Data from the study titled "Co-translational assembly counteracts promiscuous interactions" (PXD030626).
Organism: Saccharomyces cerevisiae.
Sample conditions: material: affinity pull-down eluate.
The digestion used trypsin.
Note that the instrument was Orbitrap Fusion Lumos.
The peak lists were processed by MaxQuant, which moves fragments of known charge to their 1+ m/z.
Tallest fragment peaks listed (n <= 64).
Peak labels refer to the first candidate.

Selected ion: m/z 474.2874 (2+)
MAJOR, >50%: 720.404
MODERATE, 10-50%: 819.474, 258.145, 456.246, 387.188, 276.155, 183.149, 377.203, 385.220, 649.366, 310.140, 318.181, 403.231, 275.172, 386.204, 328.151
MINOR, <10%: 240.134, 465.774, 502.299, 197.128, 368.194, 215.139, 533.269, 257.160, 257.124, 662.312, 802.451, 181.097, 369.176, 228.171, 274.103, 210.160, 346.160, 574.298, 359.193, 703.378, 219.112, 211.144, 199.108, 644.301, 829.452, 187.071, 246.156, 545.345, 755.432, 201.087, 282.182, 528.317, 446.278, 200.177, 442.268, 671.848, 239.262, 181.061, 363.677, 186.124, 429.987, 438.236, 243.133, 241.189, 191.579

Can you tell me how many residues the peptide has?
8 residues long.

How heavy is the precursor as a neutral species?
By the relation M = (m/z − 1.00728) × 2, M is 946.560 Da.

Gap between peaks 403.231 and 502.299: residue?
The match is valine (V): gap 99.068, residue mass 99.068.

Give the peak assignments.
275.17 (y2 +QK), 403.23 (y3 +Q), 502.30 (y4 +V), 649.37 (y5 +F), 720.40 (y6 +A), 819.47 (y7 +V), 228.17 (b2 +KV), 446.28 (b4 +AF), 545.35 (b5 +V), 257.16 (y2-H2O), 258.15 (y2-NH3), 385.22 (y3-H2O), 386.20 (y3-NH3), 703.38 (y6-NH3), 802.45 (y7-NH3), 210.16 (b2-H2O), 211.14 (b2-NH3), 282.18 (b3-NH3), 528.32 (b5-NH3), 200.18 (a2), 465.77 (parent-NH3²⁺), 219.11 (AF internal), 257.12 (QQ internal), 318.18 (VAF internal)

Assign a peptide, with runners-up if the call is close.
KVAFVQQK
Probability correct: 99%

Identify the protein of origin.
Nucleolar protein 12 (NOP12, Q08208), residues 220 to 227.